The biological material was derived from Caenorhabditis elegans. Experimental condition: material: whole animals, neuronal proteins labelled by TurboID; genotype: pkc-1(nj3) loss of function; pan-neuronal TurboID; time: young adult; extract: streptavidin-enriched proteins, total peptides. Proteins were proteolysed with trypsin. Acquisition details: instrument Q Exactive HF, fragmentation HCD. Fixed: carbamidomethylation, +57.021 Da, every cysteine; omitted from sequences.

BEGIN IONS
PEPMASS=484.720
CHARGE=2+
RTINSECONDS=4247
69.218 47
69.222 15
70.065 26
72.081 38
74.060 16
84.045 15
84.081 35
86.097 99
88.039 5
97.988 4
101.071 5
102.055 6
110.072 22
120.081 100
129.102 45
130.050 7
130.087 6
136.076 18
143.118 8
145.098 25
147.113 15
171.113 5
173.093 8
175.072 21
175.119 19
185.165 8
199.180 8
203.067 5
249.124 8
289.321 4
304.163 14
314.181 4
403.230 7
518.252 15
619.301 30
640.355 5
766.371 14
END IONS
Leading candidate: DSFTDVER
Est. probability: 0.99
Modified residues: none | Calculated mass: 967.4247 Da | Explained intensity: 41% | Bond coverage: 6 of 7 | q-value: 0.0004 | Observed mass: 967.425 Da | Residues whose order the peaks leave open: D1-S2
Peak identities: 72.081 imm. V; 74.060 imm. T; 84.045 imm. E-H2O; 88.039 a1; 102.055 imm. E; 120.081 imm. F; 175.072 a2; 175.119 y1; 203.067 b2; 304.163 y2; 403.230 y3; 518.252 y4; 619.301 y5; 766.371 y6